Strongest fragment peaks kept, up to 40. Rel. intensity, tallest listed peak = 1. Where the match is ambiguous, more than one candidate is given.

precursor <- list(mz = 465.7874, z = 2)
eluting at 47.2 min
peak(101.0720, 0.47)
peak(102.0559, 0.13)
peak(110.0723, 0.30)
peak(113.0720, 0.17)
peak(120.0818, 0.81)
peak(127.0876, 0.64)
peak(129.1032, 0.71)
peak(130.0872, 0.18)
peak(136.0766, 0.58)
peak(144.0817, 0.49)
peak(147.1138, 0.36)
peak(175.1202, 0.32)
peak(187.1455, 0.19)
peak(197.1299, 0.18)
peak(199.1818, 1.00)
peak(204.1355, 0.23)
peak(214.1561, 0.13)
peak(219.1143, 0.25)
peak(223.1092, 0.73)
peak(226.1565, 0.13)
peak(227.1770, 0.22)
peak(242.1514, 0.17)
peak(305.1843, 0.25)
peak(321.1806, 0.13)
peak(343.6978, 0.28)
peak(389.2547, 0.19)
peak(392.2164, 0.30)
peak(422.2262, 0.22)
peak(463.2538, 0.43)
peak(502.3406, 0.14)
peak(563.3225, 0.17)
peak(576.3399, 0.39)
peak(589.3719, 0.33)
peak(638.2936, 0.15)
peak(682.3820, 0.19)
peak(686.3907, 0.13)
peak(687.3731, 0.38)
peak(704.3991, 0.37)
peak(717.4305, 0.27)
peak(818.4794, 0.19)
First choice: LLQIASTGK - 0.99
Elemental formula: C41H75N11O13 | Calculated monoisotopic mass: 929.5546 Da | Share of listed intensity explained: 44% | Protein's organism: Candida albicans
Explained peaks:
101.0720  immonium Q
129.1032  y1-18
130.0872  y1-17
147.1138  y1
199.1818  a2
204.1355  y2
227.1770  b2
305.1843  y3
343.6978  y7-18^2
392.2164  y4
463.2538  y5
576.3399  y6
686.3907  y7-18
687.3731  y7-17
704.3991  y7

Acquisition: Derived from Candida albicans. The sample: material: isolated mitochondria; extract: FASP trypsin digest. Proteolysis was carried out with trypsin. How were the spectra acquired? On LTQ Orbitrap Elite, using HCD.